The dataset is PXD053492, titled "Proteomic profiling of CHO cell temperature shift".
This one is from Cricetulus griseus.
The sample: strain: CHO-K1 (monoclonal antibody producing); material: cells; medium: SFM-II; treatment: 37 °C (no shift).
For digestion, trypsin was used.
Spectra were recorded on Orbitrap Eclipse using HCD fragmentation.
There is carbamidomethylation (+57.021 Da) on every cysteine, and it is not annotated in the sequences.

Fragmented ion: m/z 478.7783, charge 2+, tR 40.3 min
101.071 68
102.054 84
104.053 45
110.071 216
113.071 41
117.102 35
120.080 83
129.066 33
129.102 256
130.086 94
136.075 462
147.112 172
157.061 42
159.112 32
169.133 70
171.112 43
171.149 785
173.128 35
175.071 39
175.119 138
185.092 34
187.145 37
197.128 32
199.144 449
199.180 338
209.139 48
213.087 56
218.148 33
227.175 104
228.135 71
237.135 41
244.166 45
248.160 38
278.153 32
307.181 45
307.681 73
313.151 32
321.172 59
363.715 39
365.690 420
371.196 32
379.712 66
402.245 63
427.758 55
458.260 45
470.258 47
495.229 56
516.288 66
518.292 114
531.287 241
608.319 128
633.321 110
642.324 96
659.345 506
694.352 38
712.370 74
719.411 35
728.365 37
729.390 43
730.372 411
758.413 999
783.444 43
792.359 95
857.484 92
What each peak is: 175.119 = y1; 402.245 = y3; 531.287 = y4; 659.345 = y5; 758.413 = y6; 379.712 = y6²⁺; 857.484 = y7; 199.144 = b2; 642.324 = y5-NH3; 321.172 = y5-H2O²⁺; 371.196 = y6-NH3²⁺; 171.149 = a2; 228.135 = int VQ; 101.071 = Q immonium; 102.054 = E immonium
Possible peptides:
1. VVVQENLR: 0.99
Modified residues: none
Molecular formula: C41H73N13O13
Error: -3.2 ppm
Matched intensity: 45%
Bonds covered: 6 of 7
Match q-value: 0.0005
Protein: Purine nucleoside phosphorylase LACC1 (Lacc1, G3H846)
Residues: 220-227
Species: Cricetulus griseus
Observed mass: 955.542 Da
Order not fixed by the main ion series: N6-L7